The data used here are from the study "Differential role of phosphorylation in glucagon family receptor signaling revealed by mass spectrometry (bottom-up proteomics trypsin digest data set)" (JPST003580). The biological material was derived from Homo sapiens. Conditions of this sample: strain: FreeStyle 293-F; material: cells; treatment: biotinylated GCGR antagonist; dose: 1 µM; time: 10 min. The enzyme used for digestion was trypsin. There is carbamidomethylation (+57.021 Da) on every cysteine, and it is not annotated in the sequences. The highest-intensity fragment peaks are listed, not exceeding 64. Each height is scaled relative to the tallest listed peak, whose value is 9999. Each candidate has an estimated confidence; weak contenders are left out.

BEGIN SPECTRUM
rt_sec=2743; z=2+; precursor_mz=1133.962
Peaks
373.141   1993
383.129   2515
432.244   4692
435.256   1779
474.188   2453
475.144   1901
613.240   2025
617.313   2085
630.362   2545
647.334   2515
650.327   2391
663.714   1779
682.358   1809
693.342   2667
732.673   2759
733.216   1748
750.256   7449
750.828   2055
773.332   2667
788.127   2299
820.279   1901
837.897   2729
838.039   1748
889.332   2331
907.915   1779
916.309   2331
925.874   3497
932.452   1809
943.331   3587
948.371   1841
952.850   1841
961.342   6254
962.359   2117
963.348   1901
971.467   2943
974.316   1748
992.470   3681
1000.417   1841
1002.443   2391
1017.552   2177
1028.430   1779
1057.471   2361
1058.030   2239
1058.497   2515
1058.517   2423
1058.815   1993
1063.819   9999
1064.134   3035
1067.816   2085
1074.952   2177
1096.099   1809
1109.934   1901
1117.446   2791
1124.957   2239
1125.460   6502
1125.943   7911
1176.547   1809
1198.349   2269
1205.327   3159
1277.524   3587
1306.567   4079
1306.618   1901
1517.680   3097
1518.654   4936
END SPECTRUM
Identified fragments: 432.244 (y3); 693.342 (y5); 992.470 (y8); 1306.567 (y11); 1517.680 (y13); 750.256 (b6); 961.342 (b8); 750.828 (y13-NH3++); 733.216 (b6-NH3); 943.331 (b8-H2O); 1124.957 (parent-H2O++); 1125.460 (parent-NH3++)
Interpretation: AGDW[Dioxidation]QCPNPGCGNQNFAWR, 35%
Precursor neutral mass: 2265.909 Da